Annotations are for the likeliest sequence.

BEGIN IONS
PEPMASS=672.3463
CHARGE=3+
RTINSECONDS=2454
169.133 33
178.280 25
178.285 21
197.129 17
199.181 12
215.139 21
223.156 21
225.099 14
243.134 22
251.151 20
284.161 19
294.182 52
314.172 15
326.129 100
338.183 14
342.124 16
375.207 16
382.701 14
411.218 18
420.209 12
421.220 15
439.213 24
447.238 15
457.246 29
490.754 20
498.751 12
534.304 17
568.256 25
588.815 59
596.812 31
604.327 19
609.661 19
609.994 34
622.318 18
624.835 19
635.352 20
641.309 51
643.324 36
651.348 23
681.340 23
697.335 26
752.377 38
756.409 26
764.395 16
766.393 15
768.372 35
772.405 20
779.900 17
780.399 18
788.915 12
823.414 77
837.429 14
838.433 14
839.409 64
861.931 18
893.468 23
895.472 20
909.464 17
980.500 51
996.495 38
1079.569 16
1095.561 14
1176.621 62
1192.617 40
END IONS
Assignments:
b3	326.13
b8	823.41
y2	294.18
y9	1192.62
b7	752.38
y7	996.50
y4	643.32
y15+++ isotope	609.99
y9++	596.81
y3	457.25
y5	756.41
b5	568.26
b4	439.21
b6	681.34
y15+++	609.66
int PVS	284.16
a4	411.22
y13-NH3++	780.40
y6	909.46
b14++	779.90
int ELA	314.17
y8	1095.56
y13++	788.92
y7++	498.75
Assignment: MGHIELAAPVSH(+15.99)IWYFK [35%]; alternatively MGHIELAAP(+15.99)VSHIWYFK [30%]; alternatively MGHIELAAPVSHIW(+15.99)YFK [20%]; alternatively M(+15.99)GHIELAAPVSHIWYFK [10%]
Precursor neutral mass: 2014.017 Da

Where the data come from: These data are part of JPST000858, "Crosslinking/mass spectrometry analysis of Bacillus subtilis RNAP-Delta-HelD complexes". Sample details: organism: Bacillus subtilis; material: purified RNA polymerase complex; genotype: RNAP from helD and rpoE (delta) deletion strain; treatment: delta and HelD added; extract: SEC-enriched crosslinked peptides; fraction: SEC fraction 7. Enzymatic digestion was performed using trypsin. Mass spectrometer used: Orbitrap Fusion Lumos.